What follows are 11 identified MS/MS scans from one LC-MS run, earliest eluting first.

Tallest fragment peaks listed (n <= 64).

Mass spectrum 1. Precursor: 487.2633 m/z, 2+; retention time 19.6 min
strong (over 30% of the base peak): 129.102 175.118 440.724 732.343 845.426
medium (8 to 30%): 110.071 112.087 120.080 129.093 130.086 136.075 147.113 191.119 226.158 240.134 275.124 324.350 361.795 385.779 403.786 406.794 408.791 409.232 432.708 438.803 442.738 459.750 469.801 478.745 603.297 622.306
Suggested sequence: KLEQYHR
Assignment confidence: secure
Elemental formula: C43H68N14O12; Matched intensity: 32%; Observed mass: 972.512 Da; Order taken from the database: Q4-H6
What each peak is: 110.07 (Imm-H) | 112.09 (Imm-R-NH3) | 136.08 (Imm-Y) | 175.12 (y1) | 478.75 (precursor-NH3++) | 603.30 (y4) | 732.34 (y5) | 845.43 (y6)

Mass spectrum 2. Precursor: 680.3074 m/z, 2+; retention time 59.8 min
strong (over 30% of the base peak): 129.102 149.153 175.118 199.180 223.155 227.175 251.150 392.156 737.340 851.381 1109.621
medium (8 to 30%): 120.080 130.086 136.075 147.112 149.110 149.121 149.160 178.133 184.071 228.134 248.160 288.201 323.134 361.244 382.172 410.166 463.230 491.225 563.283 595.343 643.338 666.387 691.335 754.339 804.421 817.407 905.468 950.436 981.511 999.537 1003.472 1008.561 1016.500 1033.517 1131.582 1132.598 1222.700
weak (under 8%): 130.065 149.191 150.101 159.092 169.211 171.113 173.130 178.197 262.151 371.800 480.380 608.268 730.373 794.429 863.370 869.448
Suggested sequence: (-17.03)-QPNSVNPC(+57.02)AFSR
Assignment confidence: secure
Elemental formula: C57H86N18O19S; Matched intensity: 27%; Observed mass: 1358.600 Da; Order taken from the database: Q1-N3, P7-F10
What each peak is: 120.08 (Imm-F) | 175.12 (y1) | 262.15 (y2) | 323.13 (b3) | 382.17 (a4) | 392.16 (b4-H2O) | 410.17 (b4) | 463.23 (y4-NH3) | 491.23 (b5-H2O) | 737.34 (y6) | 851.38 (y7)
Probable co-eluting peptide: HITTLQASFLTK (2+), giving 147.11 (y1) | 248.16 (y2) | 251.15 (b2) | 361.24 (y3) | 595.34 (y5) | 1109.62 (y10) | 1222.70 (y11)

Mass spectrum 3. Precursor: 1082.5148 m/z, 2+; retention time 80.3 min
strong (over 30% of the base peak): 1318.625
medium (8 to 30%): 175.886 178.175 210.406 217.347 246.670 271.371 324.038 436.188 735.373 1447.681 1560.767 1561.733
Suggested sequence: MTANSVLEPGNSEVSLVC(+57.02)EK
Assignment confidence: probable
Elemental formula: C89H150N24O34S2; Matched intensity: 69%; Observed mass: 2163.015 Da; Order taken from the database: M1-V6, P9-V14, S15-V17, C18-K20
What each peak is: 436.19 (y3) | 735.37 (y6) | 1318.63 (y12) | 1447.68 (y13) | 1560.77 (y14)

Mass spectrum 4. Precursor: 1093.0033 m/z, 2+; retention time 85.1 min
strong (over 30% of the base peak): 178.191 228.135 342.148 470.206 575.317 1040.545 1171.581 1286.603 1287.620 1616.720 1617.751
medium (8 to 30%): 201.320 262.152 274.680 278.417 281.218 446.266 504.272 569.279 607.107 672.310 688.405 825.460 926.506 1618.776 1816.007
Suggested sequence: (-17.03)-QMVQVSDQDMNTHLAEISR
Assignment confidence: secure
Elemental formula: C89H145N27O33S2; Matched intensity: 62%; Observed mass: 2183.992 Da; Order taken from the database: Q1-V3, S6-Q8, E16-I17, S18-R19
What each peak is: 228.14 (internal VQ) | 262.15 (y2) | 342.15 (b3) | 470.21 (b4) | 504.27 (y4) | 569.28 (b5) | 575.32 (y5) | 688.41 (y6) | 825.46 (y7) | 926.51 (y8) | 1040.55 (y9) | 1171.58 (y10) | 1286.60 (y11) | 1616.72 (y14)

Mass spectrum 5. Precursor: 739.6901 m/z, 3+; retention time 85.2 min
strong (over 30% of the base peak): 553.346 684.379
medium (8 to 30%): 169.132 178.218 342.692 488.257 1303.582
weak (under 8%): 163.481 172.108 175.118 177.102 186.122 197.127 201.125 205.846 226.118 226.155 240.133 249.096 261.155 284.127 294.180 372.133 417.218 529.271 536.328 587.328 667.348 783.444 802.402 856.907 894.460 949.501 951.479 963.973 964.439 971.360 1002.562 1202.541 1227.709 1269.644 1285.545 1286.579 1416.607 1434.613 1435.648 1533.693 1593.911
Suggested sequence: GFSLELSDHSETMVPVAGQGR
Assignment confidence: probable
Elemental formula: C94H149N27O33S; Matched intensity: 46%; Observed mass: 2216.048 Da; Order taken from the database: G1-E11, G18-G20
What each peak is: 169.13 (internal VP-CO) | 175.12 (y1) | 177.10 (a2) | 197.13 (internal VP) | 201.13 (internal SL) | 342.69 (y7++) | 417.22 (y4) | 488.26 (y5) | 587.33 (y6) | 667.35 (y7-NH3) | 684.38 (y7) | 783.44 (y8) | 1202.54 (b11) | 1285.55 (b12-H2O) | 1303.58 (b12) | 1416.61 (b13-H2O) | 1434.61 (b13) | 1533.69 (b14)

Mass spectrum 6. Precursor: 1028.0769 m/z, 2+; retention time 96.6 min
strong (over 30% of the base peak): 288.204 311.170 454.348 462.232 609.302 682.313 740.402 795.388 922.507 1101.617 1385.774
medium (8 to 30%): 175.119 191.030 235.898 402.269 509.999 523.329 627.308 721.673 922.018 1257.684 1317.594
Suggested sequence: VIPAAAFQGVPHLTHLDLR
Assignment confidence: probable
Elemental formula: C95H151N27O24; Matched intensity: 38%; Observed mass: 2054.139 Da; Order taken from the database: V1-I2, P3-A6, G9-V10, P11-D17
What each peak is: 175.12 (y1) | 288.20 (y2) | 311.17 (internal PAAA) | 523.33 (b6) | 922.02 (y17++) | 1101.62 (y9) | 1257.68 (y11) | 1385.77 (y12)

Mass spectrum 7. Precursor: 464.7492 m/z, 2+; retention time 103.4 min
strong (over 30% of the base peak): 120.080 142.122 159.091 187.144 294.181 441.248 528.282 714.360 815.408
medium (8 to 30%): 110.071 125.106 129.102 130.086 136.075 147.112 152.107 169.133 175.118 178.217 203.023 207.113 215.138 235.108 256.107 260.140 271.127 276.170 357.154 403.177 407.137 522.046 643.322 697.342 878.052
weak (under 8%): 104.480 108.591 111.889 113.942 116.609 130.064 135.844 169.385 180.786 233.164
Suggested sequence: LTWSFFK
Assignment confidence: secure
Elemental formula: C48H65N9O10; Matched intensity: 65%; Observed mass: 927.484 Da; Order taken from the database: none
What each peak is: 120.08 (Imm-F) | 129.10 (y1-H2O) | 130.09 (y1-NH3) | 147.11 (y1) | 159.09 (Imm-W) | 187.14 (a2) | 207.11 (internal SF-CO) | 215.14 (b2) | 235.11 (internal SF) | 276.17 (y2-H2O) | 294.18 (y2) | 441.25 (y3) | 528.28 (y4) | 714.36 (y5) | 815.41 (y6)

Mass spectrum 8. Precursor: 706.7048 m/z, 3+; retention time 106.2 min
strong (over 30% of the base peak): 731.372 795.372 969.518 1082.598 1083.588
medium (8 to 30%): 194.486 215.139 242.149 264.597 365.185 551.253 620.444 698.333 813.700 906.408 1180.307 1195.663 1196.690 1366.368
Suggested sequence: KGPNVVGPYGLLQPFADAM(+15.99)K
Assignment confidence: probable
Elemental formula: C97H152N24O27S; Matched intensity: 65%; Observed mass: 2117.093 Da; Order taken from the database: K1-G10, L12-Q13, P14-F15, A16-D17, A18-K20
What each peak is: 242.15 (internal LQ) | 365.19 (y3) | 551.25 (y5) | 731.37 (y7-CH4SO) | 795.37 (y7) | 906.41 (y8-NH3) | 969.52 (b10) | 1082.60 (b11)

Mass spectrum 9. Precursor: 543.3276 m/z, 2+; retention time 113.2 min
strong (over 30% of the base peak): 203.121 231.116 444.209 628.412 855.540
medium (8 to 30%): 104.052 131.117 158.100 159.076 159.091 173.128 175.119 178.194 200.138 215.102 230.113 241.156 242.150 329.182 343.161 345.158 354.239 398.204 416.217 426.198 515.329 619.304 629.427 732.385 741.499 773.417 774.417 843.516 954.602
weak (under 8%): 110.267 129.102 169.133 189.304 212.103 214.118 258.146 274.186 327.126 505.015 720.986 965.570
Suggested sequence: MVNLLQIVR
Assignment confidence: secure
Elemental formula: C48H88N14O12S; Matched intensity: 52%; Observed mass: 1084.641 Da; Order taken from the database: Q6-I7
What each peak is: 104.05 (Imm-M) | 175.12 (y1) | 203.12 (a2) | 214.12 (internal VN) | 231.12 (b2) | 242.15 (internal LQ) | 274.19 (y2) | 345.16 (b3) | 515.33 (y4) | 628.41 (y5) | 741.50 (y6) | 855.54 (y7) | 954.60 (y8)

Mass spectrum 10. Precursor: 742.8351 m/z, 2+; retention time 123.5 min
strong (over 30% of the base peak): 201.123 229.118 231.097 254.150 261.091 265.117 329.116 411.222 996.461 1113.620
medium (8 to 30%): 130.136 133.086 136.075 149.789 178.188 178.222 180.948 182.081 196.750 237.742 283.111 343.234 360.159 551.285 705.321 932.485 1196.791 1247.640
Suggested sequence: DLMEPALESAVM(+15.99)Y
Assignment confidence: probable
Elemental formula: C64H101N13O23S2; Matched intensity: 47%; Observed mass: 1483.656 Da; Order taken from the database: D1-L2, P5-V11
What each peak is: 136.08 (Imm-Y) | 182.08 (y1) | 201.12 (a2) | 229.12 (b2) | 265.12 (y2-CH4SO) | 329.12 (y2) | 360.16 (b3) | 411.22 (internal EPAL) | 996.46 (y9)

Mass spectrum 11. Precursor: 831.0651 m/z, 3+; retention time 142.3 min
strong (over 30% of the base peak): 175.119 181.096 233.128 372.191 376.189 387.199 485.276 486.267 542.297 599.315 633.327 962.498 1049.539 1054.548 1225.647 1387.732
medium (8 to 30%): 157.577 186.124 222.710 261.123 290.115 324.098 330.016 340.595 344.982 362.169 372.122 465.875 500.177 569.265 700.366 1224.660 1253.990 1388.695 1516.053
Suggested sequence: YC(+57.02)GKPYTYAYGLGLNHFVPDR
Assignment confidence: probable
Elemental formula: C116H163N29O31S; Matched intensity: 27%; Observed mass: 2490.173 Da; Order taken from the database: Y1-C2, G3-A9, G11-L12, G13-H16, P19-D20
What each peak is: 175.12 (y1) | 324.10 (b2) | 362.17 (internal PYT) | 387.20 (y3) | 486.27 (y4) | 633.33 (y5) | 1054.55 (y9) | 1224.66 (y11) | 1387.73 (y12)

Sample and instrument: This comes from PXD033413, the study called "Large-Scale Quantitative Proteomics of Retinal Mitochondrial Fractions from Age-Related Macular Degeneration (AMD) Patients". Species of origin: Homo sapiens. Label-free quantitative proteomics of organelle (mitochondria)-enriched fractions of retinal pigment epithelium from human donor eyes, comparing donors without AMD (Minnesota Grading System stage 1) with donors with early AMD (stage 2). The aim is to find dysregulation of the RPE mitochondrial proteome during the transition from healthy aging to early AMD. Peptides were generated by digestion with trypsin. Run on Orbitrap Fusion Lumos.